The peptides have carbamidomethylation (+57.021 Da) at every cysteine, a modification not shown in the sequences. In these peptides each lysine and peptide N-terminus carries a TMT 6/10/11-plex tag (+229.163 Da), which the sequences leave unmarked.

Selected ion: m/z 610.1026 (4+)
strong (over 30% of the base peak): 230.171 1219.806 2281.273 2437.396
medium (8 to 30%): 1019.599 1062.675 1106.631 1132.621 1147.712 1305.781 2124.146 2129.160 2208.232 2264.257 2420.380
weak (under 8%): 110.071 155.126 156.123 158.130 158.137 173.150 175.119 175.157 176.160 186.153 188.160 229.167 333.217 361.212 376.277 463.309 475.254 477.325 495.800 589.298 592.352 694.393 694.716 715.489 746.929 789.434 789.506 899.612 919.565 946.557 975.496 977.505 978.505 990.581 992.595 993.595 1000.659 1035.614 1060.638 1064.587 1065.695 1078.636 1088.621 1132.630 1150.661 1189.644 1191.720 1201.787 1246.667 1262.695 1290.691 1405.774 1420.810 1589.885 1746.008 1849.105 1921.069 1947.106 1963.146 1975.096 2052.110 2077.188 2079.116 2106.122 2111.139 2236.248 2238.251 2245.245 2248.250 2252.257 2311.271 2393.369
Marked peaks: y1 +K at 376.277, y2 +S at 463.309, y3 +E at 592.352, y6 +PKT at 1147.712, y8 +GT at 1305.781, y9 +D at 1420.810, y11 +KA at 1849.105, y12 +N at 1963.146, y13 +N at 2077.188, b1 +M at 361.212, b2 +N at 475.254, b3 +N at 589.298, b4 +K at 946.557, b6 +AD at 1132.621, b7 +G at 1189.644, b8 +T at 1290.691, b12 at 1975.096, a1 at 333.217, a8 at 1262.695, a12 at 1947.106, p at 2437.396, cleaved tag at 230.171
Likeliest peptide: MNNKADGTPKTESK
How sure: very strong
Mods: only the fixed ones; Formula: C93[13C]16H185N23[15N]4O32S; Mass error: -0.2 ppm; Matched intensity: 36%; Bond coverage: 11 of 13; Protein's organism: Homo sapiens; Precursor neutral mass: 2436.381 Da

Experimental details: The material is from Homo sapiens. Recorded for this sample: strain: iPSC line with NKX2-1 GFP and SFTPC tdTomato reporters; material: iPSC-derived alveolar epithelial type 2 cells; genotype: doxycycline-inducible KRAS G12D in AAVS1; extract: whole proteome; tmt mix: doxycycline vs vehicle. Peptides were generated by digestion with trypsin. The instrument in this experiment was Q Exactive HF-X. Where isotope peaks gave a fragment's charge, it was converted to its singly charged m/z.